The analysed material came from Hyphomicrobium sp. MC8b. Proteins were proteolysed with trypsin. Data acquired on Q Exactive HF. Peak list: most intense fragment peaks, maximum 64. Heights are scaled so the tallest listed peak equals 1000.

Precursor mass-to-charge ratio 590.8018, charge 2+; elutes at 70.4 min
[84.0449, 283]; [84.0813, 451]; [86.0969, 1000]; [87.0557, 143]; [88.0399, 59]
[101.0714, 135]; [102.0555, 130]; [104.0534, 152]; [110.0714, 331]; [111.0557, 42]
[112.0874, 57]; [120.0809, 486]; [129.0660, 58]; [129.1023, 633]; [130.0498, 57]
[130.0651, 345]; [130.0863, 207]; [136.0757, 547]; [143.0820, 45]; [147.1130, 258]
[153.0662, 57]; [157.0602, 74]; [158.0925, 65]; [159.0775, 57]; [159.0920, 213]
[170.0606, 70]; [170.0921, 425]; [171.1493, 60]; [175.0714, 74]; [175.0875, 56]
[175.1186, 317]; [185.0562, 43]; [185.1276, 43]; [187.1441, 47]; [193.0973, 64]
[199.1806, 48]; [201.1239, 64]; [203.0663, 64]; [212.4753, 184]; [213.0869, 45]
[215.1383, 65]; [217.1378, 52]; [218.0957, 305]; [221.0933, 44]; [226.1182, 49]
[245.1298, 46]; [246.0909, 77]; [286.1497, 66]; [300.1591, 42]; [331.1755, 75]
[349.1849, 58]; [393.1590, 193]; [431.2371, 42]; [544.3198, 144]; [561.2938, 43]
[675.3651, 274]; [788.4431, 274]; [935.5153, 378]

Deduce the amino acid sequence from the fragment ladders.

The precursor at m/z 590.8018 with charge 2+ has a neutral mass of 1179.589 Da.

y ions read from the C-terminal end; the starting point is water plus a proton (19.018):
y1 175.1186: +156.1008 = R
y3 431.2371: +256.1185 = a mass that would fit Q + Q
y4 544.3198: +113.0827 = L/I
y5 675.3651: +131.0453 = M
y6 788.4431: +113.0780 = L/I
y7 935.5153: +147.0722 = F
From the final y ion to the whole peptide (MH+): 245.08 = a gap (could be M + N, in either order)

b series from the N-terminal end, starting value H+ (1.007):
b2 246.0909: +245.0836 = a gap (could be M + N, in either order)
b3 393.1590: +147.0681 = F

Reading, N- to C-terminus: <245.0836>FLML<256.1185>R (unresolved stretches are given as masses). L = Leu or Ile.

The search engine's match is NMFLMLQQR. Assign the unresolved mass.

NM accounts for the 245.0836 gap (calc. 245.083).
QQ accounts for the 256.1185 gap (calc. 256.117).
Whole peptide: calculated 1179.589 Da, measured 1179.589.

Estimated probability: 99%
Identified fragments: 86.0969 = immonium L/I; 120.0809 = immonium F; 935.5153 = y_7; 175.1186 = y_1; 218.0957 = a_2; 84.0449 = immonium Q-NH3; 788.4431 = y_6; 675.3651 = y_5; 393.1590 = b_3; 104.0534 = immonium M; 544.3198 = y_4; 87.0557 = a_1; 101.0714 = immonium Q; 246.0909 = b_2; 286.1497 = y_2-NH3; 158.0925 = y_1-NH3; 112.0874 = immonium R-NH3; 217.1378 = int. LM-CO; 245.1298 = int. LM; 431.2371 = y_3